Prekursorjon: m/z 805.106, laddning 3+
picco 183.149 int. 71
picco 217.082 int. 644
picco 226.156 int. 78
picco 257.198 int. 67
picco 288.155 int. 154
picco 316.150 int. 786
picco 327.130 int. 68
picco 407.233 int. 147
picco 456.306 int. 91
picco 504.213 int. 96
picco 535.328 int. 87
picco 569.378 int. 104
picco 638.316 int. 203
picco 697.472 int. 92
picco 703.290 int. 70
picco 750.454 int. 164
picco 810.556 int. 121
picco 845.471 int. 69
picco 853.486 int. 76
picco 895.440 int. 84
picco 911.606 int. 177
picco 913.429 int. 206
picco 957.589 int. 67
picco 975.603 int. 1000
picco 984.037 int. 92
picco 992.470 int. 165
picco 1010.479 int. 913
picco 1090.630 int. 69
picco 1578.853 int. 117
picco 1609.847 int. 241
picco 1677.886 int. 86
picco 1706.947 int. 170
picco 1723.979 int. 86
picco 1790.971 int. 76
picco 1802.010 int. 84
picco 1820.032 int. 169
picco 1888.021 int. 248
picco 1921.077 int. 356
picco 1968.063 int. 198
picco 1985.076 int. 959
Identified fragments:
ion	m/z
y8	975.603
y17	1985.076
b3	316.150
b2	217.082
y17-CH4SO	1921.077
y16	1888.021
PPLTND internal	638.316
y17-NH3	1968.063
y8-CH4SO	911.606
y6	750.454
a3	288.155
y3	407.233
PKSKK internal	569.378
y17-H2O^2+	984.037
PKSKKK internal	697.472
y4	535.328
y14	1677.886
PK internal	226.156
y15	1790.971
y9	1090.630
y8-H2O	957.589
KK internal	257.198
Top candidate: TDVLPPLTNDEKDPKSKKKLM(+15.99)
Assignment confidence: 0.99
Other possibilities: none close
Molecular formula: C105H181N27O35S; Share of listed intensity explained: 67%; Precursor neutral mass: 2412.296 Da

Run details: This one is from Caenorhabditis elegans. The sample: strain: syp-4::ha(ie29); gfp::cosa-1(meIs8); genotype: HA-tagged SYP-4, GFP-tagged COSA-1; material: meiotic nuclei from germline; time: young adult (48 hours after L1); medium: peptone-enriched nematode growth medium with E. coli OP50; treatment: bait: anti-HA antibody (SYP-4::HA); extract: anti-HA immunoprecipitation, in-gel digestion. Proteins were subjected to digestion with chymotrypsin.